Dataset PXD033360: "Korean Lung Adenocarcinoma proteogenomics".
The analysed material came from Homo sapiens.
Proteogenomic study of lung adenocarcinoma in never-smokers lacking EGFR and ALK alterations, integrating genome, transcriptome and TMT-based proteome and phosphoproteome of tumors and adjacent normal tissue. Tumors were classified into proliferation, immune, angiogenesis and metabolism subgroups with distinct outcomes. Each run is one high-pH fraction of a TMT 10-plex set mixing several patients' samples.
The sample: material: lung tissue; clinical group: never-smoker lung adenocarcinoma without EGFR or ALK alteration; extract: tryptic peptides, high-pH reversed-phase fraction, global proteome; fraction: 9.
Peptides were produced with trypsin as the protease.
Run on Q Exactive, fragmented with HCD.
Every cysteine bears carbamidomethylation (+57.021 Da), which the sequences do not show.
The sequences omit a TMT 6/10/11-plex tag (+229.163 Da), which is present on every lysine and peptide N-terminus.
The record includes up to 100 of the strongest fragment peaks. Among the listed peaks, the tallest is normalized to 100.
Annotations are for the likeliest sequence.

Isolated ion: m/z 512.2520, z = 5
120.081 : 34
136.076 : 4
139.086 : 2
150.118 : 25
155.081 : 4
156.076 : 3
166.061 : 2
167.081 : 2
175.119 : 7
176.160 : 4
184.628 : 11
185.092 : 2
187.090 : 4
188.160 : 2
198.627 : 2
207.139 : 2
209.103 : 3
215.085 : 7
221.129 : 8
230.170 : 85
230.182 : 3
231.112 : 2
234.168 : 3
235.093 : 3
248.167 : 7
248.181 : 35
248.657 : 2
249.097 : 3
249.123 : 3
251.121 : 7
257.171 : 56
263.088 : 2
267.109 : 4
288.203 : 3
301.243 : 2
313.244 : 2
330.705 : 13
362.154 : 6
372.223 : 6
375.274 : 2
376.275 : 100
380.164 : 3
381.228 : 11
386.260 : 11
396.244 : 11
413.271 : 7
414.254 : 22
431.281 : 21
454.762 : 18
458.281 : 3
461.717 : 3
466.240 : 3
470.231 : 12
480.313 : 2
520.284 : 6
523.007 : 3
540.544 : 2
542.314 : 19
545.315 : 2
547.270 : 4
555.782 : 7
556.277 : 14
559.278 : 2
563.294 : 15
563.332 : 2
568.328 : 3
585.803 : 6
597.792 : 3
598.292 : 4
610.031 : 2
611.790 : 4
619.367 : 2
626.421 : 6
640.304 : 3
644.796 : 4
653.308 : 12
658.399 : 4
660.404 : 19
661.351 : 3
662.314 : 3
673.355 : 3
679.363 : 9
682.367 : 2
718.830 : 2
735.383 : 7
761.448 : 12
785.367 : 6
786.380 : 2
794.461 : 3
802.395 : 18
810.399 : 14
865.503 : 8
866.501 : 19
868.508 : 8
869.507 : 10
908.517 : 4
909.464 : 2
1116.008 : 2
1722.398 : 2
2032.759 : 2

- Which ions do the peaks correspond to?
  376.275: y(1)+ +K
257.171: y(2)++ +H
660.404: y(3)+ +F
330.705: y(3)++
761.448: y(4)+ +T
381.228: y(4)++
908.517: y(5)+ +F
454.762: y(5)++
520.284: y(6)++ +M
585.803: y(7)++ +M
1116.008: y(16)++
414.254: b(2)+ +PS
542.314: b(3)+ +Q
673.355: b(4)+ +M
802.395: b(5)+ +E
470.231: b(6)++ +H
248.657: y(2)-NH3++
372.223: y(4)-H2O++
396.244: b(2)-H2O+
785.367: b(5)-NH3+
461.717: b(6)-NH3++
386.260: a(2)+
209.103: int(HA)
221.129: int(FT-CO)
231.112: int(FT-H2O)
235.093: int(MM-CO)
249.097: int(EH-H2O)
249.123: int(FT)
263.088: int(MM)
267.109: int(EH)
362.154: int(MFT-H2O)
380.164: int(MFT)
120.081: imm. F
230.170: cleaved tag

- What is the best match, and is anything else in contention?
  PSQMEHAM(+15.99)ETMMFTFHK
Estimated confidence: 85%
Lower-ranked matches: PSQMEHAMETM(+15.99)MFTFHK 5%

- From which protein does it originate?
  Protein S100-A10 (S100A10, P60903), residues 2 to 18.

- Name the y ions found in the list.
  y1, y2, y3, y4, y5, y6, y7 and y16.

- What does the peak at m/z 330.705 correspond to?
  The peak at m/z 330.705 comes from y(3)++, that is, the last 3 residues (FHK), charge 2+.